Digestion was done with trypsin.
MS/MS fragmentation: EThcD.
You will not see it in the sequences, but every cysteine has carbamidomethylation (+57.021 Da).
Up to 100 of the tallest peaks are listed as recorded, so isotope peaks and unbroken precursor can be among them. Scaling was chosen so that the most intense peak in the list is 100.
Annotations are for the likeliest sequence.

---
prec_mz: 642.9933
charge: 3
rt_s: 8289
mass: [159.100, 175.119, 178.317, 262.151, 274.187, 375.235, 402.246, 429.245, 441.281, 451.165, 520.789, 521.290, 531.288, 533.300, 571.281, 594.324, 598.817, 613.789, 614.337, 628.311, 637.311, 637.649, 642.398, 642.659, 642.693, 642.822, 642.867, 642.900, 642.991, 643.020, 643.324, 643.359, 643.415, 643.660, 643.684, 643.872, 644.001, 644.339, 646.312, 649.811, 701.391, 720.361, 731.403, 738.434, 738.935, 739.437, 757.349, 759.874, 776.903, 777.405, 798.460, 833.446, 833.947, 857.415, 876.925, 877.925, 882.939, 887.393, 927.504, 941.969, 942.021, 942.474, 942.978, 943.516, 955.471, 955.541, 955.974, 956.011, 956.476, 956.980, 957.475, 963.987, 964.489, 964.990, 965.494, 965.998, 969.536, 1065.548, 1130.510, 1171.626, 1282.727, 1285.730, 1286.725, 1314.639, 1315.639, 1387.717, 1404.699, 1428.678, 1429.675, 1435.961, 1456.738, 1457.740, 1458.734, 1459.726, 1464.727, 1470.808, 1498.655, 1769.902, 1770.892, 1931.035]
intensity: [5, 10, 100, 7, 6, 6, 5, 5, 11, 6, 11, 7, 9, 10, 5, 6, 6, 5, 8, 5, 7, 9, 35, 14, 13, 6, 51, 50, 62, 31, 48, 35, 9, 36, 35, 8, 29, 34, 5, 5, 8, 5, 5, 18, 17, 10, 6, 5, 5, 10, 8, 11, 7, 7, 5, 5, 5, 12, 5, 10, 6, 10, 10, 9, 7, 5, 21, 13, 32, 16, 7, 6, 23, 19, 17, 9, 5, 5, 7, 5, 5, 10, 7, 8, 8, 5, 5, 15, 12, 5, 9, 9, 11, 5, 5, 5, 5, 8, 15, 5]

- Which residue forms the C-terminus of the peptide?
  R = arginine.

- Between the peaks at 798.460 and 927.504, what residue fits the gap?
  Gap 129.044: glutamate (E), residue mass 129.043.

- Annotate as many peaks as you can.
  159.100 z1
175.119 y1
262.151 a3
274.187 y2
520.789 y9++
521.290 y9++ isotope
594.324 y10++
614.337 z5
628.311 c6
637.311 p-NH3+++
637.649 p-NH3+++ isotope
642.991 p+++
643.324 p+++ isotope
643.660 p+++ 2nd isotope
701.391 y6
757.349 c7
798.460 z7
887.393 b8
927.504 z8
943.516 y8
963.987 p++
1130.510 c10
1171.626 z10
1314.639 c12
1315.639 c12 isotope
1387.717 y12
1428.678 c13
1429.675 c13 isotope
1456.738 y13-H2O
1457.740 y13-NH3
1458.734 z13
1459.726 z13 isotope

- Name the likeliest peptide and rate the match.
  FAAYSAEFPELANELVR
Reliability: 99%